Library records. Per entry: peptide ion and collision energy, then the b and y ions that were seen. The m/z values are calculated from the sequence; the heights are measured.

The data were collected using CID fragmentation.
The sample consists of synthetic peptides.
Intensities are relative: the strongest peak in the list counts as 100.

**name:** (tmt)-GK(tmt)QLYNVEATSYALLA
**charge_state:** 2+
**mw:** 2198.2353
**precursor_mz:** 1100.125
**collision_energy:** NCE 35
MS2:
* Ion at 999.059, int. 100 b14^2+
* Ion at 942.517, int. 98 b13^2+
* Ion at 1055.601, int. 29 b15^2+
* Ion at 781.951, int. 9 b10^2+
* Ion at 825.467, int. 9 b11^2+
* Ion at 906.998, int. 9 b12^2+
* Ion at 695.908, int. 7 b8^2+
* Ion at 731.427, int. 5 b9^2+
* Ion at 1048.656, int. 4 b5
* Ion at 1261.767, int. 4 b7
* Ion at 885.592, int. 3 b4
* Ion at 1390.809, int. 3 b8
* Ion at 772.508, int. 2 b3
* Ion at 1037.551, int. 2 y10
* Ion at 1461.847, int. 2 b9
* Ion at 1562.894, int. 2 b10
* Ion at 738.403, int. 1 y7
* Ion at 938.483, int. 1 y9
* Ion at 1162.698, int. 1 b6

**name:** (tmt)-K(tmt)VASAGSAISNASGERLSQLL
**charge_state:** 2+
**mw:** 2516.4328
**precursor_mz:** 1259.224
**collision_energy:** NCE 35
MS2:
* Ion at 1193.676, int. 100 b20^2+
* Ion at 1137.134, int. 94 b19^2+
* Ion at 587.428, int. 83 b1
* Ion at 1602.845, int. 68 y16
* Ion at 1831.951, int. 52 y19
* Ion at 972.624, int. 50 b6
* Ion at 1130.693, int. 50 b8
* Ion at 1931.019, int. 49 y20
* Ion at 729.462, int. 48 y6
* Ion at 686.497, int. 47 b2
* Ion at 1760.914, int. 47 y18
* Ion at 915.603, int. 46 b5
* Ion at 757.534, int. 41 b3
* Ion at 1274.670, int. 41 y12
* Ion at 844.566, int. 33 b4
* Ion at 1073.595, int. 32 y10
* Ion at 1059.656, int. 29 b7
* Ion at 1444.852, int. 27 b11
* Ion at 1673.882, int. 27 y17
* Ion at 1243.777, int. 26 b9
* Ion at 1002.558, int. 25 y9
* Ion at 1387.754, int. 25 y13
* Ion at 1458.791, int. 24 y14
* Ion at 1187.638, int. 23 y11
* Ion at 1788.986, int. 23 b15
* Ion at 1029.589, int. 20 b17^2+
* Ion at 1073.105, int. 20 b18^2+
* Ion at 1515.890, int. 18 b12
* Ion at 916.479, int. 14 y19^2+
* Ion at 1330.809, int. 14 b10
* Ion at 1545.823, int. 13 y15
* Ion at 758.448, int. 11 b12^2+
* Ion at 722.930, int. 6 b11^2+
* Ion at 894.996, int. 6 b15^2+
* Ion at 801.926, int. 5 y16^2+
* Ion at 858.504, int. 5 y7
* Ion at 801.964, int. 4 b13^2+
* Ion at 1659.943, int. 4 b14
* Ion at 966.013, int. 3 y20^2+
* Ion at 665.908, int. 2 b10^2+
* Ion at 830.475, int. 2 b14^2+
* Ion at 460.277, int. 1 y4
* Ion at 537.301, int. 1 y10^2+
* Ion at 773.415, int. 1 y15^2+
* Ion at 837.444, int. 1 y17^2+
* Ion at 880.961, int. 1 y18^2+

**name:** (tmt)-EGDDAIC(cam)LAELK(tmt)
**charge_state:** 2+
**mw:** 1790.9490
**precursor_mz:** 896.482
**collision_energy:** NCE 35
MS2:
* Ion at 646.288, int. 100 b4
* Ion at 1146.675, int. 70 y8
* Ion at 531.261, int. 60 b3
* Ion at 1261.702, int. 45 y9
* Ion at 962.554, int. 35 y6
* Ion at 489.360, int. 34 y2
* Ion at 830.409, int. 32 b6
* Ion at 1303.604, int. 30 b10
* Ion at 689.440, int. 26 y4
* Ion at 376.276, int. 25 y1
* Ion at 717.325, int. 25 b5
* Ion at 802.524, int. 20 y5
* Ion at 618.402, int. 19 y3
* Ion at 1174.561, int. 16 b9
* Ion at 1416.688, int. 15 b11
* Ion at 990.440, int. 14 b7
* Ion at 1103.524, int. 14 b8
* Ion at 1075.638, int. 13 y7
* Ion at 1433.751, int. 11 y11
* Ion at 359.213, int. 10 b1
* Ion at 416.234, int. 5 b2
* Ion at 1376.729, int. 3 y10

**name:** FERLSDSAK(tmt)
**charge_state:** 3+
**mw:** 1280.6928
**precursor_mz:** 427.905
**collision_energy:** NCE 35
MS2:
* Ion at 376.276, int. 100 y1
* Ion at 447.313, int. 28 y2
* Ion at 418.201, int. 21 b7^2+
* Ion at 453.719, int. 18 b8^2+
* Ion at 503.298, int. 16 y7^2+
* Ion at 374.685, int. 15 b6^2+
* Ion at 267.676, int. 11 y3^2+
* Ion at 748.362, int. 11 b6
* Ion at 534.345, int. 9 y3
* Ion at 224.160, int. 6 y2^2+
* Ion at 633.336, int. 6 b5
* Ion at 277.118, int. 5 b2
* Ion at 567.819, int. 5 y8^2+
* Ion at 835.394, int. 5 b7
* Ion at 546.303, int. 4 b4
* Ion at 433.219, int. 3 b3
* Ion at 317.171, int. 2 b5^2+
* Ion at 325.190, int. 2 y4^2+
* Ion at 368.706, int. 2 y5^2+
* Ion at 649.372, int. 2 y4
* Ion at 273.655, int. 1 b4^2+

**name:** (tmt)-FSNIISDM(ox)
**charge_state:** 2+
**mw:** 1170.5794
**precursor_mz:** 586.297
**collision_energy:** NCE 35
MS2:
* Ion at 804.482, int. 100 b5
* Ion at 368.112, int. 44 y3
* Ion at 691.398, int. 21 b4
* Ion at 891.514, int. 20 b6
* Ion at 1006.541, int. 19 b7
* Ion at 481.196, int. 18 y4
* Ion at 281.080, int. 11 y2
* Ion at 166.053, int. 2 y1
* Ion at 464.271, int. 2 b2
* Ion at 377.239, int. 1 b1
* Ion at 594.280, int. 1 y5
* Ion at 795.355, int. 1 y7

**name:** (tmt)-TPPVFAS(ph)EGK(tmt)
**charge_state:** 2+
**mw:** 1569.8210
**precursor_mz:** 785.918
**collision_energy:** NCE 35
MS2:
* Ion at 572.286, int. 100 y8^2+
* Ion at 331.218, int. 38 b1
* Ion at 1240.618, int. 32 y9
* Ion at 376.276, int. 29 y1
* Ion at 620.812, int. 23 y9^2+
* Ion at 1143.565, int. 22 y8
* Ion at 562.340, int. 17 y3
* Ion at 729.338, int. 17 y4
* Ion at 624.392, int. 15 b4
* Ion at 771.460, int. 13 b5
* Ion at 433.297, int. 9 y2
* Ion at 947.444, int. 7 y6
* Ion at 842.497, int. 5 b6
* Ion at 428.271, int. 4 b2
* Ion at 525.323, int. 4 b3
* Ion at 1195.560, int. 4 b9
* Ion at 474.225, int. 3 y6^2+
* Ion at 1046.512, int. 3 y7
* Ion at 400.691, int. 2 y5^2+
* Ion at 1138.538, int. 2 b8
* Ion at 523.760, int. 1 y7^2+
* Ion at 800.375, int. 1 y5

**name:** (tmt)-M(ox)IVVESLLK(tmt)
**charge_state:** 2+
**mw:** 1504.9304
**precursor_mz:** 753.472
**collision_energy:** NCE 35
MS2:
* Ion at 689.476, int. 100 y4
* Ion at 917.587, int. 86 y6
* Ion at 376.276, int. 81 y1
* Ion at 818.518, int. 79 y5
* Ion at 489.360, int. 69 y2
* Ion at 1129.739, int. 68 y8
* Ion at 1130.669, int. 68 b8
* Ion at 1016.655, int. 65 y7
* Ion at 377.206, int. 53 b1
* Ion at 1017.585, int. 52 b7
* Ion at 589.358, int. 50 b3
* Ion at 688.427, int. 48 b4
* Ion at 490.290, int. 47 b2
* Ion at 817.469, int. 44 b5
* Ion at 602.444, int. 32 y3
* Ion at 904.501, int. 20 b6

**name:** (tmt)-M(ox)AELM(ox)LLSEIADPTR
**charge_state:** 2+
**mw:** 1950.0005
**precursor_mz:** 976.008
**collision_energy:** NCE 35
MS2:
* Ion at 373.219, int. 100 y3
* Ion at 1578.796, int. 74 b12
* Ion at 888.442, int. 24 y8
* Ion at 672.367, int. 19 y6
* Ion at 1776.896, int. 17 b14
* Ion at 1392.732, int. 13 b10
* Ion at 1574.809, int. 13 y14
* Ion at 1279.648, int. 11 b9
* Ion at 1463.769, int. 11 b11
* Ion at 801.410, int. 10 y7
* Ion at 1374.730, int. 10 y12
* Ion at 950.489, int. 9 b6
* Ion at 1001.526, int. 9 y9
* Ion at 1063.573, int. 9 b7
* Ion at 488.246, int. 8 y4
* Ion at 559.283, int. 8 y5
* Ion at 577.285, int. 8 b3
* Ion at 690.369, int. 8 b4
* Ion at 1261.646, int. 8 y11
* Ion at 377.206, int. 7 b1
* Ion at 837.405, int. 7 b5
* Ion at 1114.610, int. 7 y10
* Ion at 1675.848, int. 7 b13
* Ion at 1503.772, int. 5 y13
* Ion at 1150.605, int. 4 b8
* Ion at 448.243, int. 3 b2
* Ion at 687.869, int. 3 y12^2+
* Ion at 787.908, int. 3 y14^2+
* Ion at 401.209, int. 2 y7^2+
* Ion at 501.267, int. 1 y9^2+
* Ion at 631.326, int. 1 y11^2+
* Ion at 752.390, int. 1 y13^2+

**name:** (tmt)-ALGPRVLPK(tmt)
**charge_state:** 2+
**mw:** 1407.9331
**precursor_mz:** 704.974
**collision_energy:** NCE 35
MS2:
* Ion at 473.328, int. 100 y2
* Ion at 936.619, int. 38 b7
* Ion at 301.207, int. 28 b1
* Ion at 414.291, int. 28 b2
* Ion at 995.656, int. 21 y7
* Ion at 376.276, int. 19 y1
* Ion at 471.313, int. 19 b3
* Ion at 586.413, int. 18 y3
* Ion at 685.481, int. 15 y4
* Ion at 724.467, int. 14 b5
* Ion at 1108.740, int. 14 y8
* Ion at 554.874, int. 12 y8^2+
* Ion at 498.332, int. 11 y7^2+
* Ion at 938.635, int. 11 y6
* Ion at 823.535, int. 9 b6
* Ion at 469.821, int. 8 y6^2+
* Ion at 517.340, int. 6 b8^2+
* Ion at 568.366, int. 6 b4
* Ion at 362.737, int. 4 b5^2+
* Ion at 1033.672, int. 4 b8
* Ion at 468.813, int. 3 b7^2+
* Ion at 412.271, int. 2 b6^2+
* Ion at 841.582, int. 2 y5

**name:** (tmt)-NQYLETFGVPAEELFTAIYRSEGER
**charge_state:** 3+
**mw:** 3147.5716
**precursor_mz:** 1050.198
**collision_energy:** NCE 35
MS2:
* Ion at 1394.705, int. 100 b22^2+
* Ion at 1487.737, int. 90 b24^2+
* Ion at 1281.668, int. 84 b9
* Ion at 934.463, int. 77 y16^2+
* Ion at 1257.629, int. 71 y22^2+
* Ion at 1012.508, int. 70 y18^2+
* Ion at 1339.161, int. 62 y23^2+
* Ion at 877.462, int. 51 b5
* Ion at 1136.566, int. 47 y20^2+
* Ion at 1182.599, int. 45 b8
* Ion at 1201.087, int. 39 y21^2+
* Ion at 785.897, int. 37 y13^2+
* Ion at 721.375, int. 35 y12^2+
* Ion at 1403.190, int. 31 y24^2+
* Ion at 635.335, int. 30 b3
* Ion at 748.419, int. 30 b4
* Ion at 1086.042, int. 26 y19^2+
* Ion at 978.509, int. 24 b6
* Ion at 472.272, int. 22 b2
* Ion at 1009.506, int. 17 y8
* Ion at 1330.184, int. 17 b21^2+
* Ion at 1125.578, int. 16 b7
* Ion at 361.183, int. 15 y3
* Ion at 983.997, int. 14 y17^2+
* Ion at 1286.668, int. 12 b20^2+
* Ion at 885.936, int. 10 y15^2+
* Ion at 896.422, int. 10 y7
* Ion at 490.226, int. 9 y4
* Ion at 540.775, int. 9 y9^2+
* Ion at 850.418, int. 9 y14^2+
* Ion at 1707.843, int. 9 b13
* Ion at 344.213, int. 7 b1
* Ion at 664.833, int. 7 y11^2+
* Ion at 577.258, int. 6 y5
* Ion at 1181.591, int. 6 y10
* Ion at 1328.659, int. 6 y11
* Ion at 733.359, int. 5 y6
* Ion at 591.299, int. 4 y10^2+
* Ion at 1080.543, int. 4 y9
* Ion at 1441.743, int. 4 y12
* Ion at 1570.786, int. 4 y13
* Ion at 1578.800, int. 4 b12
* Ion at 1820.927, int. 4 b14
* Ion at 1867.918, int. 4 y16
* Ion at 448.715, int. 3 y7^2+
* Ion at 1699.829, int. 3 y14
* Ion at 1378.720, int. 2 b10
* Ion at 1423.216, int. 2 b23^2+
* Ion at 367.183, int. 1 y6^2+
* Ion at 1967.995, int. 1 b15

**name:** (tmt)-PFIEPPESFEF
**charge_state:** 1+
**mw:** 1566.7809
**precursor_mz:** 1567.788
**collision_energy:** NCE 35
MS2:
* Ion at 716.418, int. 100 b4
* Ion at 852.377, int. 78 y7
* Ion at 1402.709, int. 43 b10
* Ion at 587.375, int. 21 b3
* Ion at 1039.566, int. 16 b7
* Ion at 1273.667, int. 15 b9
* Ion at 1126.598, int. 14 b8
* Ion at 813.471, int. 10 b5
* Ion at 474.291, int. 8 b2
* Ion at 755.325, int. 2 y6
* Ion at 981.420, int. 2 y8

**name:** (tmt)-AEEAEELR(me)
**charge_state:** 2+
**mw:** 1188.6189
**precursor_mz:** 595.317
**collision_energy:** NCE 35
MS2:
* Ion at 889.426, int. 100 y7
* Ion at 760.384, int. 47 y6
* Ion at 302.219, int. 36 y2
* Ion at 888.415, int. 34 b6
* Ion at 559.292, int. 31 b3
* Ion at 631.341, int. 29 y5
* Ion at 431.261, int. 28 y3
* Ion at 560.304, int. 23 y4
* Ion at 759.372, int. 23 b5
* Ion at 430.250, int. 18 b2
* Ion at 189.135, int. 17 y1
* Ion at 630.330, int. 11 b4
* Ion at 301.207, int. 10 b1
* Ion at 1001.499, int. 8 b7
* Ion at 445.217, int. 2 y7^2+
* Ion at 316.174, int. 1 y5^2+

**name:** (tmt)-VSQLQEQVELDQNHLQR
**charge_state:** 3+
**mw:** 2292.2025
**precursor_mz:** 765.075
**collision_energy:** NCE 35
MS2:
* Ion at 785.472, int. 100 b5
* Ion at 910.449, int. 90 y7
* Ion at 544.329, int. 87 b3
* Ion at 657.413, int. 86 b4
* Ion at 1060.053, int. 75 b16^2+
* Ion at 1152.576, int. 68 y9
* Ion at 939.477, int. 65 y15^2+
* Ion at 1042.573, int. 62 b7
* Ion at 914.514, int. 60 b6
* Ion at 1023.533, int. 60 y8
* Ion at 996.023, int. 54 b15^2+
* Ion at 553.320, int. 48 y4
* Ion at 416.271, int. 47 b2
* Ion at 667.363, int. 46 y5
* Ion at 795.422, int. 40 y6
* Ion at 1270.684, int. 37 b9
* Ion at 1141.641, int. 34 b8
* Ion at 512.270, int. 29 y8^2+
* Ion at 303.178, int. 28 y2
* Ion at 982.993, int. 27 y16^2+
* Ion at 329.239, int. 22 b1
* Ion at 626.326, int. 22 y10^2+
* Ion at 1251.644, int. 22 y10
* Ion at 576.791, int. 20 y9^2+
* Ion at 754.876, int. 20 y12^2+
* Ion at 1498.795, int. 20 b11
* Ion at 398.215, int. 14 y6^2+
* Ion at 690.355, int. 14 y11^2+
* Ion at 455.728, int. 10 y7^2+
* Ion at 1383.768, int. 8 b10
* Ion at 1508.745, int. 5 y12
* Ion at 875.448, int. 4 y14^2+
* Ion at 277.164, int. 3 y4^2+
* Ion at 1379.703, int. 3 y11
* Ion at 1740.897, int. 3 b13
* Ion at 334.185, int. 2 y5^2+
* Ion at 1626.854, int. 2 b12
* Ion at 818.906, int. 1 y13^2+